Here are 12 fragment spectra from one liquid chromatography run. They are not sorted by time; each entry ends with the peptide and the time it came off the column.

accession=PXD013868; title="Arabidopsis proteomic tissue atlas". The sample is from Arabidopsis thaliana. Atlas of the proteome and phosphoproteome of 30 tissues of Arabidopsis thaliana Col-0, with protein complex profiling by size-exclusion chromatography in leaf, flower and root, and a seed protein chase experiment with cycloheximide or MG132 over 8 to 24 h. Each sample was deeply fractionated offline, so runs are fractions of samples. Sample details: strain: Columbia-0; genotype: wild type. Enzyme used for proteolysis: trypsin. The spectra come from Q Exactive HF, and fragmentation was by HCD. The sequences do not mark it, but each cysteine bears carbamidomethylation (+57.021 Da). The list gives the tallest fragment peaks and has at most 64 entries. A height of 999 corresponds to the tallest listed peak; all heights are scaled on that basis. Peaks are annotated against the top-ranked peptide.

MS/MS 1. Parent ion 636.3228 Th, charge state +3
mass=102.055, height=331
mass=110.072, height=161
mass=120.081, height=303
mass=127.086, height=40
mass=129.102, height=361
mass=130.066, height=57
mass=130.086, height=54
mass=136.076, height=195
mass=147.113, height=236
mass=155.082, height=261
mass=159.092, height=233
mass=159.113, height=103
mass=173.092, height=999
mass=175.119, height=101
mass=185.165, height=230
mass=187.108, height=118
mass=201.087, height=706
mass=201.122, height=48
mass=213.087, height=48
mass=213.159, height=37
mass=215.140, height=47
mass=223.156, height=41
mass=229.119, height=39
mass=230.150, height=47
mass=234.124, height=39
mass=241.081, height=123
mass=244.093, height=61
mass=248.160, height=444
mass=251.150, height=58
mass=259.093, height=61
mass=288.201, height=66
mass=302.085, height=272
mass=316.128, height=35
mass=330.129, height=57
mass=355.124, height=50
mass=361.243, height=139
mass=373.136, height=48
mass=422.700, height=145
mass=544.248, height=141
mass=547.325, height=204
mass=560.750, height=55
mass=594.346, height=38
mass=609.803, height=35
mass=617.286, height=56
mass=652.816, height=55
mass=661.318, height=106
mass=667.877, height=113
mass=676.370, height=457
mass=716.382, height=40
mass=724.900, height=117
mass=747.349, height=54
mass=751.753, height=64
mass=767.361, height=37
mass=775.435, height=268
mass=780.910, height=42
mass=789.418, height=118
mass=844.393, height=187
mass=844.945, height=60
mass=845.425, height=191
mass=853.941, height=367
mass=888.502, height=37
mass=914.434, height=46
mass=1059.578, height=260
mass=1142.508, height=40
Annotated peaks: y1 = 147.11 | y2 = 248.16 | y3 = 361.24 | y4 = 547.33 | y5 = 676.37 | y6 = 775.44 | y9 = 1059.58 | y10++ = 594.35 | y11++ = 667.88 | y12++ = 724.90 | y13++ = 789.42 | y14++ = 853.94 | b2 = 201.09 | b3 = 330.13 | y1-H2O = 129.10 | y1-NH3 = 130.09 | y2-H2O = 230.15 | y12-NH3++ = 716.38 | y13-NH3++ = 780.91 | y14-H2O++ = 844.95 | y14-NH3++ = 845.43 | a2 = 173.09 | internal LV-CO = 185.17 | internal VE-CO = 201.12 | internal LV = 213.16 | internal IT = 215.14 | internal VE = 229.12 | internal EE-H2O = 241.08 | internal EN = 244.09 | internal EE = 259.09 | internal EW = 316.13 | internal EEN-H2O = 355.12 | internal EEN = 373.14 | immonium E = 102.06 | immonium F = 120.08 | immonium W = 159.09
Potential peptides: {"AEEENFKGNLVEWITK": "99%"}
Recorded at 89.2 min

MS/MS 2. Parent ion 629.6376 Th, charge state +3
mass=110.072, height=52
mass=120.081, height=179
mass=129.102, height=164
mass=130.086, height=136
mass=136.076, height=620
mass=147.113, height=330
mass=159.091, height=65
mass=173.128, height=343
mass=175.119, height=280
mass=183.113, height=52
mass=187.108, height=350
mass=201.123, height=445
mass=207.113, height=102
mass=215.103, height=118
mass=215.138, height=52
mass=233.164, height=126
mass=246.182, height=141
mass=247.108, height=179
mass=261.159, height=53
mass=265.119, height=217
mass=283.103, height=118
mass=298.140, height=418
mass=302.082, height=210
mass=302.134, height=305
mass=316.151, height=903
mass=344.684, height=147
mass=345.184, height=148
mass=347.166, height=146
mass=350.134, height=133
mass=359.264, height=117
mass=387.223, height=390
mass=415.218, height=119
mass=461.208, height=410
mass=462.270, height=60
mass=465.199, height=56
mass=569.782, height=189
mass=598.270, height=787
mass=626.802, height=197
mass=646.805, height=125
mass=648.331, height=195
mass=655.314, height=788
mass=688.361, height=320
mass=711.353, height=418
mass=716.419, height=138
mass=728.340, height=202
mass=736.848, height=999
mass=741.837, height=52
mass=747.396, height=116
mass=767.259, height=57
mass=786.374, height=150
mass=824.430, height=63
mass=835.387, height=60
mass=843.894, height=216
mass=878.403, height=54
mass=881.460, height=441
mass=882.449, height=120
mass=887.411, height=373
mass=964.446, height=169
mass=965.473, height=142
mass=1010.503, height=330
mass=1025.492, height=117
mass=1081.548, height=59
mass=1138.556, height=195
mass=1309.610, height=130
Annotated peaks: y1 = 175.12 | y3 = 347.17 | y4 = 461.21 | y5 = 598.27 | y6 = 711.35 | y7 = 824.43 | y8 = 881.46 | y9 = 1010.50 | y10 = 1081.55 | y11 = 1138.56 | y11++ = 569.78 | y12++ = 626.80 | y13 = 1309.61 | y13++ = 655.31 | y14++ = 736.85 | y15++ = 786.37 | y16++ = 843.89 | y17++ = 887.41 | b2 = 201.12 | b3 = 316.15 | b4 = 415.22 | y13-NH3++ = 646.81 | y14-NH3++ = 728.34 | y16-NH3++ = 835.39 | y17-H2O++ = 878.40 | b2-H2O = 183.11 | b3-H2O = 298.14 | a2 = 173.13 | a4 = 387.22 | internal DV-CO = 187.11 | internal DV = 215.10 | internal SDV = 302.13 | internal SDVY = 465.20 | immonium H = 110.07 | immonium Y = 136.08
Potential peptides: {"ISDVYGNGAEGLIHNGDR": "99%"}
Probably mixed in: AYDYVSISDAR, charge 2, m/z 630.30; its peaks: b3 = 350.13 | y6 = 648.33 | y7 = 747.40 | y9 = 1025.49
Recorded at 60.6 min

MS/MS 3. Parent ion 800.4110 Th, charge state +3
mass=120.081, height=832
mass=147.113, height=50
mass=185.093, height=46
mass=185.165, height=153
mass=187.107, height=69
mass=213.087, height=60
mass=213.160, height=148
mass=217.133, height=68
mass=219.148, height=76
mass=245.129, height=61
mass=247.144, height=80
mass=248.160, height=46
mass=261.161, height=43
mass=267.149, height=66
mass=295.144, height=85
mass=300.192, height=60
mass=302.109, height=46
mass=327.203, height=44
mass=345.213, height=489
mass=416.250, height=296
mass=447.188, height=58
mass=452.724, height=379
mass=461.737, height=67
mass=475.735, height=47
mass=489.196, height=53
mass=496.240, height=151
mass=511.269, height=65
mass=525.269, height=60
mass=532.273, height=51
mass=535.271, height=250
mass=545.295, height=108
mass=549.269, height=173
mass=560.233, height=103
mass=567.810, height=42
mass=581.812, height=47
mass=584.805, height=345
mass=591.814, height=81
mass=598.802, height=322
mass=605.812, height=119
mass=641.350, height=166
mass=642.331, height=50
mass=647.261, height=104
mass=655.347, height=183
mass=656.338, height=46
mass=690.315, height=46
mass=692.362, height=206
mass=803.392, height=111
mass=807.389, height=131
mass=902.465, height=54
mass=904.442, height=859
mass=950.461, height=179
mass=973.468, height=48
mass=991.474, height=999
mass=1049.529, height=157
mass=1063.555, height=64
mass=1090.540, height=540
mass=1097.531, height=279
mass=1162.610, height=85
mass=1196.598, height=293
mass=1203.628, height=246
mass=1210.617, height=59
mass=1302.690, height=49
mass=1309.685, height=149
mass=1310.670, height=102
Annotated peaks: y1 = 147.11 | y2 = 248.16 | y3 = 345.21 | y4 = 416.25 | y5 = 545.30 | y6 = 692.36 | y7 = 807.39 | y8 = 904.44 | y8++ = 452.72 | y9 = 991.47 | y9++ = 496.24 | y10 = 1090.54 | y11 = 1203.63 | y12 = 1302.69 | b2 = 245.13 | b4 = 447.19 | b6 = 690.32 | b7 = 803.39 | b8 = 950.46 | b8++ = 475.74 | b9 = 1097.53 | b9++ = 549.27 | b10 = 1196.60 | b10++ = 598.80 | b11 = 1309.69 | b11++ = 655.35 | y3-H2O = 327.20 | y9-H2O = 973.47 | a2 = 217.13 | internal PS = 185.09 | internal VL-CO = 185.17 | internal VS = 187.11 | internal PD = 213.09 | internal VL = 213.16 | internal FV-CO = 219.15 | internal FV = 247.14 | internal LF = 261.16 | internal FF-CO = 267.15 | internal FF = 295.14 | internal LVS = 300.19 | internal PDFE = 489.20 | internal PDFEA = 560.23 | immonium F = 120.08
Potential peptides: {"FPSDKDLFFVLVSPDFEAPTK": "99%"}
Recorded at 117.7 min

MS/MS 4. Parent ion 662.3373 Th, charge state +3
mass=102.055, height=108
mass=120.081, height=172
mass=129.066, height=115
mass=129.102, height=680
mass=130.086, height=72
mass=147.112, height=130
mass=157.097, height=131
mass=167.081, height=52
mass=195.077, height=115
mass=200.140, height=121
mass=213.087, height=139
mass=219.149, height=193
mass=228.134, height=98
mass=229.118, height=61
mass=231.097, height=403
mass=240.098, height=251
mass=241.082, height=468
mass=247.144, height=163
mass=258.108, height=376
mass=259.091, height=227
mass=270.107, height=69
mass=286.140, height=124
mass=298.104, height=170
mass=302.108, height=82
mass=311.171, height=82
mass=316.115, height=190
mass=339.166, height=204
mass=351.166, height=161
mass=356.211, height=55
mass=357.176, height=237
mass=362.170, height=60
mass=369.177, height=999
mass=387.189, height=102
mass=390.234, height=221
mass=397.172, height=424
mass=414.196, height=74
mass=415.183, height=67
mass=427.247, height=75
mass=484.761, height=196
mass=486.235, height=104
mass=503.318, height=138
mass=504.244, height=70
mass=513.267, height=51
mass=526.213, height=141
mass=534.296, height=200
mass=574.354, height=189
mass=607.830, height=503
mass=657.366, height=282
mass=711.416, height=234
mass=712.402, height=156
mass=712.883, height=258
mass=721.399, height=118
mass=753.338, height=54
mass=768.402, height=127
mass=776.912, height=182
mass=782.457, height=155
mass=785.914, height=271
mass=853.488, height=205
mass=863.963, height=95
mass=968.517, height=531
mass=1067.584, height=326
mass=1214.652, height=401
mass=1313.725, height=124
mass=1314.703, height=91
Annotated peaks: y1 = 147.11 | y4 = 390.23 | y5 = 503.32 | y6 = 574.35 | y7 = 711.42 | y7++ = 356.21 | y8 = 782.46 | y9 = 853.49 | y9++ = 427.25 | y10 = 968.52 | y10++ = 484.76 | y11 = 1067.58 | y11++ = 534.30 | y12 = 1214.65 | y12++ = 607.83 | y13 = 1313.73 | y13++ = 657.37 | y14++ = 721.40 | y15++ = 785.91 | y17++ = 863.96 | b2 = 259.09 | b3 = 316.12 | b4 = 415.18 | y1-H2O = 129.10 | y1-NH3 = 130.09 | y14-NH3++ = 712.88 | y15-H2O++ = 776.91 | b2-H2O = 241.08 | b3-H2O = 298.10 | b4-H2O = 397.17 | b5-H2O = 526.21 | b7-H2O = 753.34 | a1 = 102.06 | a2 = 231.10 | a4 = 387.19 | internal GV = 157.10 | internal QV-CO = 200.14 | internal VF-CO = 219.15 | internal QV = 228.13 | internal VE = 229.12 | internal EQ-H2O = 240.10 | internal VF = 247.14 | internal EQ = 258.11 | internal EGV = 286.14 | internal VEQ-H2O = 339.17 | internal VEQ = 357.18 | internal FVD = 362.17 | internal GVEQ = 414.20 | internal EQVF = 504.24 | immonium F = 120.08
Potential peptides: {"EEGVEQVFVDAAHAIGSVK": "99%"}
Recorded at 111.2 min

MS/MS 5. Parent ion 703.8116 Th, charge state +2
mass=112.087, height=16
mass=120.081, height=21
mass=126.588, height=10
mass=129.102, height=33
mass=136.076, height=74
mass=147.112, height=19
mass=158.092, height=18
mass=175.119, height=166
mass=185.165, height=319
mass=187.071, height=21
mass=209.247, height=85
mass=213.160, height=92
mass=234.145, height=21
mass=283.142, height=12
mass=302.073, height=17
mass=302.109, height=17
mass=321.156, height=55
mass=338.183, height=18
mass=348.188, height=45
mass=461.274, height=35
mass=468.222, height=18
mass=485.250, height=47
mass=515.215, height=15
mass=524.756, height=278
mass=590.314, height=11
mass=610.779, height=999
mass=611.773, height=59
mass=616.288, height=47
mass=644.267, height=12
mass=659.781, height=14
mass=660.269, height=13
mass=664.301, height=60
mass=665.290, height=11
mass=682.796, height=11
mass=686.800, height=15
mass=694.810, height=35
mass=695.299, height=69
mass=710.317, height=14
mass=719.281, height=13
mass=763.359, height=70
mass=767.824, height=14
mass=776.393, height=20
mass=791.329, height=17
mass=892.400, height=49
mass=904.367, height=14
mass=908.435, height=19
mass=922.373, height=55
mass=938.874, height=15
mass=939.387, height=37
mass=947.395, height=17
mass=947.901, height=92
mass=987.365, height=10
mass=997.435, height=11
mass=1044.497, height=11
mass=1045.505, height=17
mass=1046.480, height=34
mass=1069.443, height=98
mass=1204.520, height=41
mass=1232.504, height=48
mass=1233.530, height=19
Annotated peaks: y1 = 175.12 | y2 = 338.18 | y3 = 485.25 | y4 = 616.29 | y5 = 763.36 | y6 = 892.40 | y7++ = 524.76 | y9++ = 610.78 | b2 = 187.07 | b5 = 515.22 | b6 = 644.27 | b7 = 791.33 | b8 = 922.37 | b9 = 1069.44 | b10 = 1232.50 | y1-NH3 = 158.09 | y2-NH3 = 321.16 | y3-NH3 = 468.22 | y10-NH3++ = 659.78 | b8-H2O = 904.37 | precursor-H2O++ = 694.81 | precursor-NH3++ = 695.30 | immonium R-NH3 = 112.09 | immonium F = 120.08 | immonium Y = 136.08
Potential peptides: {"ADGDREFMFYR": "99%"}
Probably mixed in: IVSGSEDNCVHMWELNSK, charge 3, m/z 702.32; its peaks: y1 = 147.11 | b2 = 213.16 | y2 = 234.15 | y3 = 348.19 | y4 = 461.27 | y5 = 590.31 | y6 = 776.39 | y8 = 1044.50
Recorded at 67.1 min

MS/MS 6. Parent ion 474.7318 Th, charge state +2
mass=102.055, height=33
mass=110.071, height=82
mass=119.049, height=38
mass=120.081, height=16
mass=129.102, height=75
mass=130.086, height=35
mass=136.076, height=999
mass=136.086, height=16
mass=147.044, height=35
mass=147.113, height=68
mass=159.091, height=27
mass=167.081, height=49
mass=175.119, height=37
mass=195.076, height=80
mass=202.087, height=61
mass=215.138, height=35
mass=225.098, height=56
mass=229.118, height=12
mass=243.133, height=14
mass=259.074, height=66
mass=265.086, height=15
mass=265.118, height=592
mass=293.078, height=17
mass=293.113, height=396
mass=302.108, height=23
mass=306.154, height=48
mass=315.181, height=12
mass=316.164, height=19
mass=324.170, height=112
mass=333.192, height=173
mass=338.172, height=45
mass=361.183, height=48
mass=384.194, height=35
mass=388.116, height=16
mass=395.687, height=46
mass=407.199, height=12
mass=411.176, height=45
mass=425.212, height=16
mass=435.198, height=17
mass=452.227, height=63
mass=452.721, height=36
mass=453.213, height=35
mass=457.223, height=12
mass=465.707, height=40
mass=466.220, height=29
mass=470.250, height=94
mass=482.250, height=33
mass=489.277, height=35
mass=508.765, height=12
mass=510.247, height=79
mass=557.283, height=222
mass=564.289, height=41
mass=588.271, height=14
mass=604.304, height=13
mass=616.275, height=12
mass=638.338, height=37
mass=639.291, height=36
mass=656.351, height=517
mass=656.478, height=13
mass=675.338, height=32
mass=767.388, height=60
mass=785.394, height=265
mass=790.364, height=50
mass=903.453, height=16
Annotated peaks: y1 = 147.11 | y2 = 333.19 | y3 = 470.25 | y4 = 557.28 | y5 = 656.35 | y6 = 785.39 | b2 = 293.11 | b5 = 616.28 | y1-H2O = 129.10 | y1-NH3 = 130.09 | y2-H2O = 315.18 | y2-NH3 = 316.16 | y5-H2O = 638.34 | y6-H2O = 767.39 | y6-H2O++ = 384.19 | a2 = 265.12 | precursor-NH3++ = 466.22 | internal SH = 225.10 | internal EV = 229.12 | internal SHW = 411.18 | internal VSHW = 510.25 | immonium E = 102.06 | immonium H = 110.07 | immonium Y = 136.08 | immonium W = 159.09
Potential peptides: {"YEVSHWK": "99%"}
Probably mixed in: EM[Oxidation]EILDADKGER, charge 3, m/z 474.56; its peaks: y1 = 175.12 | y3 = 361.18 | y4 = 489.28 | y5 = 604.30 | y6 = 675.34 | y7 = 790.36 | y8 = 903.45
Recorded at 36.6 min

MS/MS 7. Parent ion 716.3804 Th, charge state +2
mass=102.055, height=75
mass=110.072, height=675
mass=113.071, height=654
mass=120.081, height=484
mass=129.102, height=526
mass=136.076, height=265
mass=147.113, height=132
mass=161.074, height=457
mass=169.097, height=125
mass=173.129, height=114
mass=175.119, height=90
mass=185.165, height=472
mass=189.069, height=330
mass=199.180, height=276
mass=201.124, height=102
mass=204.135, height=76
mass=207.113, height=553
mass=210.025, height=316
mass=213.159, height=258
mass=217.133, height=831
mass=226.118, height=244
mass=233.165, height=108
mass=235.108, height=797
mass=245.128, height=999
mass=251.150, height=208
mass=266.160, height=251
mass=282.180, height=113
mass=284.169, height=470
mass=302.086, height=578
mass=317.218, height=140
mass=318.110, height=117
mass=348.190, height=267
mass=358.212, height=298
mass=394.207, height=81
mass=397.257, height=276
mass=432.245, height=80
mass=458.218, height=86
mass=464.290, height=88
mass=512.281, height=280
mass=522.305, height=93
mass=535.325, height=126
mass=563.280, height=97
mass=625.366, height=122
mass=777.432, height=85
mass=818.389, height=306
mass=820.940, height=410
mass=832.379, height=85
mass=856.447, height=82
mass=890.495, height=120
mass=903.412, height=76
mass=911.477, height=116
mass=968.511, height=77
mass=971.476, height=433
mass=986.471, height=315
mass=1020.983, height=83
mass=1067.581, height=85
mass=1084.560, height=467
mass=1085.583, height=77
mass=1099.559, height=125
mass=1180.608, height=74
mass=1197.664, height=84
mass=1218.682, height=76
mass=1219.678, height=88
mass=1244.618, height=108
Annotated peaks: y1 = 147.11 | y2 = 204.14 | y3 = 317.22 | y4 = 464.29 | y5 = 535.33 | y8 = 856.45 | y9 = 971.48 | y10 = 1084.56 | y11 = 1197.66 | b2 = 235.11 | b3 = 348.19 | y1-H2O = 129.10 | y11-NH3 = 1180.61 | a2 = 207.11 | immonium F = 120.08 | immonium Y = 136.08
Potential peptides: {"SFILDSAYAFIGK": "99%"}
Recorded at 108.6 min

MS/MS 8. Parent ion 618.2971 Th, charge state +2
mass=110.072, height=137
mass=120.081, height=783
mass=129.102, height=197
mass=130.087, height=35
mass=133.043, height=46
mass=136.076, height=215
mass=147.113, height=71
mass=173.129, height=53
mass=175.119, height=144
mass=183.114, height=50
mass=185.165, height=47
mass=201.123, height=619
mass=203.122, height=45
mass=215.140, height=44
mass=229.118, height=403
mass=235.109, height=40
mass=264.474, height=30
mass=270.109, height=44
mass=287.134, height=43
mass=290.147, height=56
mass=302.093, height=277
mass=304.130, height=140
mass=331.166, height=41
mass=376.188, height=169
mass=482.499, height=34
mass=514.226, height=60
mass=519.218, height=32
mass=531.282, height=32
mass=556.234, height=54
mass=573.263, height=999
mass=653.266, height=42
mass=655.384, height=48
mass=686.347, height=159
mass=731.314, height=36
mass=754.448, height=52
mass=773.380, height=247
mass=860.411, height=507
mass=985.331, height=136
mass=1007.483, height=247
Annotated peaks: y1 = 175.12 | y2 = 290.15 | y5 = 573.26 | y5++ = 287.13 | y6 = 686.35 | y7 = 773.38 | y8 = 860.41 | y9 = 1007.48 | b2 = 229.12 | b3 = 376.19 | y5-NH3 = 556.23 | a2 = 201.12 | internal FS = 235.11 | immonium F = 120.08
Potential peptides: {"DLFSSLPGEDR": "99%"}
Recorded at 82.3 min

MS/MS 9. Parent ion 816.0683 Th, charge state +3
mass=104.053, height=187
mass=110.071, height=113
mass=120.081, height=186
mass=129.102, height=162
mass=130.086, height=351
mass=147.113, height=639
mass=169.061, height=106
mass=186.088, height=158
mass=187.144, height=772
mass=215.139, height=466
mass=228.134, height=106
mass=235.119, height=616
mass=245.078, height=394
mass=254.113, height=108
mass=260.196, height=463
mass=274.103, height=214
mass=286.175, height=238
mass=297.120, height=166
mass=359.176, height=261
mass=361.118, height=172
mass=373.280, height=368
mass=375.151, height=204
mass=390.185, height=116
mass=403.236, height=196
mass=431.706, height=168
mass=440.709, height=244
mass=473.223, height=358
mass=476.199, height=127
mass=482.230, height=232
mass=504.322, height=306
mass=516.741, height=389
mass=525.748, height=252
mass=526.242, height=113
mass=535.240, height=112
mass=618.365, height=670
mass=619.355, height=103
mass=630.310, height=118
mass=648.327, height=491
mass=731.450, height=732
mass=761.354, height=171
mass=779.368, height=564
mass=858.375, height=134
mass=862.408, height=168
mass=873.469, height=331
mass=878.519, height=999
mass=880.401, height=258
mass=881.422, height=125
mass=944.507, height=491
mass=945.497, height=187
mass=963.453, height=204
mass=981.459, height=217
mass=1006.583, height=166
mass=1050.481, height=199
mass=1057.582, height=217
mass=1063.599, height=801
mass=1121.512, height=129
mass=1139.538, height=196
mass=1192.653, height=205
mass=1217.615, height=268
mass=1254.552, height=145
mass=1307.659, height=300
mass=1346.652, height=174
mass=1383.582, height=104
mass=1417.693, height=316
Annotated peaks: y1 = 147.11 | y2 = 260.20 | y3 = 373.28 | y3++ = 187.14 | y4 = 504.32 | y5 = 618.37 | y6 = 731.45 | y7 = 878.52 | y8 = 1006.58 | y9 = 1063.60 | y10 = 1192.65 | y11 = 1307.66 | b2 = 235.12 | b4 = 535.24 | b5 = 648.33 | b6 = 779.37 | b6++ = 390.19 | b7 = 880.40 | b7++ = 440.71 | b8 = 981.46 | b10 = 1139.54 | b11 = 1254.55 | b12 = 1383.58 | b15++ = 858.38 | y1-H2O = 129.10 | y1-NH3 = 130.09 | b5-H2O = 630.31 | b6-H2O = 761.35 | b7-H2O = 862.41 | b7-H2O++ = 431.71 | b8-H2O = 963.45 | b8-H2O++ = 482.23 | b9-H2O = 1050.48 | b9-H2O++ = 525.75 | b9-NH3++ = 526.24 | b10-H2O = 1121.51 | internal GQ = 186.09 | internal NI = 228.13 | internal DE = 245.08 | internal SAD = 274.10 | internal NIM = 359.18 | internal TSAD = 375.15 | immonium M = 104.05 | immonium H = 110.07 | immonium F = 120.08
Potential peptides: {"HPWNIMTTSADEGQFLNMLIK": "99%"}
Recorded at 114.3 min

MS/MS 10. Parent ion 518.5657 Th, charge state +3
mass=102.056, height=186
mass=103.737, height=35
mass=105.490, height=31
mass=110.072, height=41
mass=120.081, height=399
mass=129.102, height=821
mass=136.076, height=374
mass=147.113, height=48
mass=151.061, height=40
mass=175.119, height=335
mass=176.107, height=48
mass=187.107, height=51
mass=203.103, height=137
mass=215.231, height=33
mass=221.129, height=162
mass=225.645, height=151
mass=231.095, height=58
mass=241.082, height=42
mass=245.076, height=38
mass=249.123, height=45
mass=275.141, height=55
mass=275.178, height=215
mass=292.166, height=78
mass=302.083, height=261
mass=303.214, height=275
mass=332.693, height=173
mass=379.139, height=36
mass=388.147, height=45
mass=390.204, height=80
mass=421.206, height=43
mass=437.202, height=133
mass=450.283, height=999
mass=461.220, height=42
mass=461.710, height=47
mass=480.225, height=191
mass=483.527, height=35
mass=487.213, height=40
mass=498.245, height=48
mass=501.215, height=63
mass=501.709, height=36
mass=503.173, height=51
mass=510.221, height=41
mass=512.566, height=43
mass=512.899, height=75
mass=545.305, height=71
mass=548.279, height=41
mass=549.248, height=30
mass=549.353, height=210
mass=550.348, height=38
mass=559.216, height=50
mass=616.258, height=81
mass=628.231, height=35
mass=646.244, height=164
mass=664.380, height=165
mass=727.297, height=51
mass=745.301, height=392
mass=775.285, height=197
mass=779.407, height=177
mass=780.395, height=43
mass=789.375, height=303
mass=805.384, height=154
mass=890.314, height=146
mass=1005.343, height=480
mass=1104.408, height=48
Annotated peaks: y1 = 175.12 | y2 = 303.21 | y3 = 450.28 | y3++ = 225.65 | y4 = 549.35 | y4++ = 275.18 | y5 = 664.38 | y5++ = 332.69 | y6 = 779.41 | y6++ = 390.20 | y8++ = 498.25 | y11+++ = 461.22 | y12+++ = 480.23 | b5 = 559.22 | b6 = 646.24 | b7 = 775.29 | b7++ = 388.15 | b8 = 890.31 | b9 = 1005.34 | b9++ = 503.17 | b10 = 1104.41 | b6-H2O = 628.23 | b7-H2O++ = 379.14 | precursor-H2O+++ = 512.57 | internal ED = 245.08 | immonium E = 102.06 | immonium F = 120.08 | precursor-H2O+++ 13C = 512.90
Potential peptides: {"DGDRDSEDDVFKR": "99%"}
Recorded at 36.5 min

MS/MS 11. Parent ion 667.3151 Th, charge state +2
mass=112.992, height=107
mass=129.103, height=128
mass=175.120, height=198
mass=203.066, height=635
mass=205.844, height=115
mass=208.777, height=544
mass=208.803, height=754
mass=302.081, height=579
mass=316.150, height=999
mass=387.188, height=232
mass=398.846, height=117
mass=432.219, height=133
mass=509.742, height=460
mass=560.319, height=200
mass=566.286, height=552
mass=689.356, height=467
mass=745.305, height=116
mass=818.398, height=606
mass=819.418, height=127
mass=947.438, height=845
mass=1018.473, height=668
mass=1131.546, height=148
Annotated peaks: y1 = 175.12 | y3 = 432.22 | y4 = 560.32 | y5 = 689.36 | y6 = 818.40 | y7 = 947.44 | y8 = 1018.47 | y8++ = 509.74 | y9 = 1131.55 | y9++ = 566.29 | b2 = 203.07 | b3 = 316.15 | b4 = 387.19
Potential peptides: {"SDLAEEEKQER": "99%"}
Recorded at 25.3 min

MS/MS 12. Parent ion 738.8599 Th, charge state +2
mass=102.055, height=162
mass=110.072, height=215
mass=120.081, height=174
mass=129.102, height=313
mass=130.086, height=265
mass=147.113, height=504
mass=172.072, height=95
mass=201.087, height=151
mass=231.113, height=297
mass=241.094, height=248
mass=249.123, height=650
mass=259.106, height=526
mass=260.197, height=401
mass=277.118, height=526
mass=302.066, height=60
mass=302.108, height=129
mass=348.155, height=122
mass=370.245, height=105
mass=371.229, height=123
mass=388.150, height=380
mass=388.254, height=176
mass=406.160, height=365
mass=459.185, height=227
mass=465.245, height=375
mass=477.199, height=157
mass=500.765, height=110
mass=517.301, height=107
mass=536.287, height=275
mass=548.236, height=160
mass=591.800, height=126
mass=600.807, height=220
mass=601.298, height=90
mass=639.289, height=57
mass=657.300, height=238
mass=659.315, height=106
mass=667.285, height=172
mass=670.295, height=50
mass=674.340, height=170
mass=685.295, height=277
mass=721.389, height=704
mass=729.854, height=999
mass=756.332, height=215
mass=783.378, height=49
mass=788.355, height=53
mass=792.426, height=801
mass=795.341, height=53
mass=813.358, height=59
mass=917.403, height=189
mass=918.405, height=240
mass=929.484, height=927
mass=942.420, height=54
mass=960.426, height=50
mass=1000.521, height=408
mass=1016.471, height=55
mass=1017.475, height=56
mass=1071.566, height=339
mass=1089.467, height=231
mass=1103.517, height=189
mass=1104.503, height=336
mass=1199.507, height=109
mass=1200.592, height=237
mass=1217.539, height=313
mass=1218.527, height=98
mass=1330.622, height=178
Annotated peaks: y1 = 147.11 | y2 = 260.20 | y3 = 388.25 | y4 = 517.30 | y6 = 721.39 | y7 = 792.43 | y8 = 929.48 | y8++ = 465.25 | y9 = 1000.52 | y9++ = 500.77 | y10 = 1071.57 | y10++ = 536.29 | y11 = 1200.59 | y11++ = 600.81 | y12++ = 674.34 | b2 = 277.12 | b3 = 406.16 | b4 = 477.20 | b5 = 548.24 | b6 = 685.30 | b7 = 756.33 | b8 = 813.36 | b9 = 960.43 | b10 = 1089.47 | b11 = 1217.54 | b12 = 1330.62 | y1-H2O = 129.10 | y1-NH3 = 130.09 | y3-H2O = 370.25 | y3-NH3 = 371.23 | y11-H2O++ = 591.80 | b2-H2O = 259.11 | b3-H2O = 388.15 | b4-H2O = 459.19 | b6-H2O = 667.29 | b8-H2O = 795.34 | b9-H2O = 942.42 | b11-H2O = 1199.51 | b12-NH3++ = 657.30 | a1 = 102.06 | a2 = 249.12 | precursor-H2O++ = 729.85 | internal EA = 201.09 | internal FEA = 348.16 | immonium H = 110.07 | immonium F = 120.08
Potential peptides: {"EFEAAHAGFEQLK": "99%"}
Probably mixed in: GNSLSVEEASYYR, charge 2, m/z 737.85; its peaks: b2 = 172.07 | y5 = 659.32 | y6 = 788.36 | y7 = 917.40 | y8 = 1016.47
Recorded at 59.4 min